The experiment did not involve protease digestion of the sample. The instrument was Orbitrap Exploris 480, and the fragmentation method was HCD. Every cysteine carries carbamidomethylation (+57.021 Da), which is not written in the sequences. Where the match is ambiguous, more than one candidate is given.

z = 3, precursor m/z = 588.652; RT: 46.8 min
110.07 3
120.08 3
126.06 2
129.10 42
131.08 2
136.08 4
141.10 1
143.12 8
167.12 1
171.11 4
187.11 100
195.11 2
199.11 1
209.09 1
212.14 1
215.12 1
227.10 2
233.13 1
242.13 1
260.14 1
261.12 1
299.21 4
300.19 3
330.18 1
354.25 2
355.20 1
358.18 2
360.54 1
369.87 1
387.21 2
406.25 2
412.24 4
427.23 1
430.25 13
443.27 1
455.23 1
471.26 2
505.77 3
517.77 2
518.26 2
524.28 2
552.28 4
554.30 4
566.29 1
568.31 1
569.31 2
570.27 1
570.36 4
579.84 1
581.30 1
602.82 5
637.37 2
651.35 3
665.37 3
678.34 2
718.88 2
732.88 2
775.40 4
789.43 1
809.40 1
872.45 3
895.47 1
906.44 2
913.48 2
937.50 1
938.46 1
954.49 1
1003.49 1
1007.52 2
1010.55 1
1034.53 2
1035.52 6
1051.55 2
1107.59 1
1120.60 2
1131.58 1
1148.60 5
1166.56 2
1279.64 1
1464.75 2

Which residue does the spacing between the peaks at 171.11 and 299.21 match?
Measured gap 128.10 versus residue mass 128.09: a match to lysine (K).

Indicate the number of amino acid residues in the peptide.
It has 16 residues.

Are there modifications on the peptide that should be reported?
No, none.

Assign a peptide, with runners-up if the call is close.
{"AVKMPEKEPPPPYLPA": 0.99}

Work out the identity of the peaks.
- imm(Y), 136.08
- b3-18(2+), 141.10
- a2, 143.12
- internal PP-28, 167.12
- b2, 171.11
- y2, 187.11
- internal PP, 195.11
- internal PE-28, 199.11
- internal PE-18, 209.09
- internal PE, 227.10
- internal PY-28, 233.13
- internal KM, 260.14
- internal PY, 261.12
- b3, 299.21
- y3, 300.19
- internal PEK, 355.20
- internal PPY, 358.18
- b4-18, 412.24
- b4, 430.25
- internal PPPY, 455.23
- internal PPYL, 471.26
- b9(2+), 505.77
- internal PPPPY, 552.28
- b10(2+), 554.30
- internal PPPYL, 568.31
- internal PEKEP, 581.30
- b11(2+), 602.82
- b12(2+), 651.35
- internal PPPPYL, 665.37
- internal PEKEPP, 678.34
- b13(2+), 732.88
- b14(2+), 789.43
- b8-18, 895.47
- b8, 913.48
- b10, 1107.59
- b13, 1464.75

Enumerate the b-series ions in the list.
b2, b3, b4, b8, b9, b10, b11, b12, b13 and b14.

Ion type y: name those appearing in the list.
y2 and y3.

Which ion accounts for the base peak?
m/z 187.11, ion y2, the last 2 residues (PA), charge 1+.